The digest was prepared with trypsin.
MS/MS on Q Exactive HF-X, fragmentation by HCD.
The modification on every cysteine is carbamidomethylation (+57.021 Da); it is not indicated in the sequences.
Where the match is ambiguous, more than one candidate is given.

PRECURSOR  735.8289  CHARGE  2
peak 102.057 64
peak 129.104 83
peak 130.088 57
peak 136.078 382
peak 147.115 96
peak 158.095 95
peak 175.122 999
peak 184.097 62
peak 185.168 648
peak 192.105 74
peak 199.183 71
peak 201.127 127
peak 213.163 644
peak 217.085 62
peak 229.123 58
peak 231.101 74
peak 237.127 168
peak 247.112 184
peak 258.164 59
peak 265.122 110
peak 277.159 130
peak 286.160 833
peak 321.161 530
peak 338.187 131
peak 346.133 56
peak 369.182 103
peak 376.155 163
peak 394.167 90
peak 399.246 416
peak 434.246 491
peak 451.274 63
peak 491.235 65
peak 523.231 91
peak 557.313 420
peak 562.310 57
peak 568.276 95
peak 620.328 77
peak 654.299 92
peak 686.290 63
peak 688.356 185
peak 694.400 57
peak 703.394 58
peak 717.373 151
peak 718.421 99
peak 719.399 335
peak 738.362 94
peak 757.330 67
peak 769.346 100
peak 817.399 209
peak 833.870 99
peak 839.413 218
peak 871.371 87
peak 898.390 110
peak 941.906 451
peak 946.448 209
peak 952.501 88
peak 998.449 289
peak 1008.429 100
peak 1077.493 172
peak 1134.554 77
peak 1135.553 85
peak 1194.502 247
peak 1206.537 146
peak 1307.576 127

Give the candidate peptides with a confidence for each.
YTEMEEMPAVDR
Estimated confidence: secure

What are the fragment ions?
immonium E (102.057), immonium Y (136.078), y1-NH3 (158.095), y1 (175.122), a2 (237.127), b2-H2O (247.112), b2 (265.122), b3-H2O (376.155), b3 (394.167), y5 (557.313), y11(2+) (654.299), y6 (688.356), y7 (817.399), y8 (946.448), y9 (1077.493), y10 (1206.537), y11 (1307.576)
Likely interfering peptide: VLISEETEIGEHNAYSCEK, charge 3, m/z 736.69; its peaks: y1 (147.115), b2 (213.163), y5 (686.290), y6 (757.330), y7 (871.371), y10 (1194.502)